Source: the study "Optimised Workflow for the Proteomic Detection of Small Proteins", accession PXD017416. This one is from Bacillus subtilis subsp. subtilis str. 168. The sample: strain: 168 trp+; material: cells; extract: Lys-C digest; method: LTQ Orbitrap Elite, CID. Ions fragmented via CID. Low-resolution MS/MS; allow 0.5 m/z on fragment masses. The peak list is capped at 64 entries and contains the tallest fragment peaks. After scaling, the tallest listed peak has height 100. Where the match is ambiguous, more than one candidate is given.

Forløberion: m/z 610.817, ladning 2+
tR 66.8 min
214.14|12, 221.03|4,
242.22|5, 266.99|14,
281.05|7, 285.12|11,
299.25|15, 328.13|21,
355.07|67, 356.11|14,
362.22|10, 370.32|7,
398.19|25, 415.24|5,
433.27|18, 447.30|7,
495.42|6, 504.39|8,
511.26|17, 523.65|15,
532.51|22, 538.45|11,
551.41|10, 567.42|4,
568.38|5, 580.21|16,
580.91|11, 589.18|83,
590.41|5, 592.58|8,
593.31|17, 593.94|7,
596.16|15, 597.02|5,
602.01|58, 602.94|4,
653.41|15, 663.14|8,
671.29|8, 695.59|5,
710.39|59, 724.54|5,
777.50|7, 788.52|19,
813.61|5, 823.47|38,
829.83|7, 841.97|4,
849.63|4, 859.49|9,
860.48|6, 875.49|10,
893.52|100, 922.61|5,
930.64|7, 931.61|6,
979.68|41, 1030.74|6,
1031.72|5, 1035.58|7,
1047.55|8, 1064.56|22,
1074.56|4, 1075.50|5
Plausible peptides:
- (carb)-LGNPTYVATNK (80%)
Precursor neutral mass: 1219.619 Da
Ion assignments:
893.52	y8
602.01	prec-H2O^2+
1064.56	y10
328.13	b3
788.52	b7
433.27	y4
266.99	y5^2+
214.14	b2
875.49	y8-H2O
362.22	y3
859.49	b8
671.29	b6-H2O
504.39	y9^2+
1047.55	y10-NH3
447.30	y8^2+
860.48	b8 isotope
415.24	y4-H2O
1074.56	b10